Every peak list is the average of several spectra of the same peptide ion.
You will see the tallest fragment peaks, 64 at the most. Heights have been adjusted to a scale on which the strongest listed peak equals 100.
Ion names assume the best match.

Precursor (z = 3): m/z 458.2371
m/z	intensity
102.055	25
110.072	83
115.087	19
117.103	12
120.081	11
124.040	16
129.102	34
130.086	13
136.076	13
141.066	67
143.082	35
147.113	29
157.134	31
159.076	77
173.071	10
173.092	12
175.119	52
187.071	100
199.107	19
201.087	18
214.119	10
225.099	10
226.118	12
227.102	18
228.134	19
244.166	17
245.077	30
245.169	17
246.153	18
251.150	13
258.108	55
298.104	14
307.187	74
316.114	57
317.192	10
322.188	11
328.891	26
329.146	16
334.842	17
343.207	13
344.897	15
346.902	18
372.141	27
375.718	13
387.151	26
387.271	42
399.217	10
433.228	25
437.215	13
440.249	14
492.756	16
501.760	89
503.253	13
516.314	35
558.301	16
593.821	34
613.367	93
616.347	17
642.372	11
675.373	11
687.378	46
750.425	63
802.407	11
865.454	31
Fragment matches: 175.119 (y_1 +R), 387.271 (y_3 +LV), 516.314 (y_4 +E), 613.367 (y_5 +P), 307.187 (y_5++), 750.425 (y_6 +H), 375.718 (y_6++), 865.454 (y_7 +D), 433.228 (y_7++), 501.760 (y_8++ +H), 558.301 (y_9++ +I), 593.821 (y_10++ +A), 187.071 (b_2 +GE), 258.108 (b_3 +A), 492.756 (y_8-H2O++), 159.076 (a_2), 173.092 (int. EA-CO), 199.107 (int. PE-CO), 201.087 (int. EA), 227.102 (int. PE), 251.150 (int. IH), 322.188 (int. AIH), 437.215 (int. AIHD), 102.055 (imm. E), 110.072 (imm. H)
Possible sequences:
* GEAIHDHPELVR | 99%
PTMs: none
Elemental formula: C59H93N19O19
Calculated monoisotopic mass: 1371.6895 Da
Taxon: Escherichia coli
Order taken from the database: G1-E2, L10-V11

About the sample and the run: Organism(s): Escherichia coli. Fragmented by HCD.